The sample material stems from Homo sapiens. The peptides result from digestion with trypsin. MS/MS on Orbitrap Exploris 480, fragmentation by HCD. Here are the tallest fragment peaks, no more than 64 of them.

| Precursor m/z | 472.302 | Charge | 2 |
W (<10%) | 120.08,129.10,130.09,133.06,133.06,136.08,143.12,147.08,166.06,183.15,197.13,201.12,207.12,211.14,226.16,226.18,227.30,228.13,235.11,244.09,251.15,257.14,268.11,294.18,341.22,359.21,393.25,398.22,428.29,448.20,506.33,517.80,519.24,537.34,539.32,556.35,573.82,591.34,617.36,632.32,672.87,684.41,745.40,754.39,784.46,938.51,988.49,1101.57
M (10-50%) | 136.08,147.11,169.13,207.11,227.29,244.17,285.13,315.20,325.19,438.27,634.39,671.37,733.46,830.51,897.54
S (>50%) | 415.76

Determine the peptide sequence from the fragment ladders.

The precursor ion at m/z 472.302 carries charge 2+, so its neutral mass is 942.589 Da.

y ions read from the C-terminal end; the starting point is water plus a proton (19.018):
y1 147.11: +128.09 = K
y2 294.18: +147.07 = F
y3 393.25: +99.07 = V
y4 506.33: +113.08 = L/I
y5 634.39: +128.06 = Q
y6 733.46: +99.07 = V
y7 830.51: +97.05 = P
Last y ion to MH+: 113.09 = L/I

From the N-terminus, the b series, with one proton (1.007) as its origin:
b2 211.14: +210.13 = tentatively L/I + P, order unknown
b4 438.27: +227.13 = tentatively A + R, or L/I + N, or Q + V, order unknown

So the match is IPVQLVFK, and its mass works out to 942.590 Da. The steps do not tell L from I, so the letters chosen there are not shown by the ladders.

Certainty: 0.99
Interpreted peaks: 120.08 = immonium F, 129.10 = y1-18, 130.09 = y1-17, 147.11 = y1, 169.13 = int. PV-28, 183.15 = a2, 197.13 = int. PV, 211.14 = b2, 228.13 = int. VQ, 294.18 = y2, 325.19 = int. PVQ, 341.22 = int. VQL, 393.25 = y3, 415.76 = y7^2+, 438.27 = b4, 506.33 = y4, 537.34 = int. PVQLV, 617.36 = y5-17, 634.39 = y5, 684.41 = int. PVQLVF, 733.46 = y6, 830.51 = y7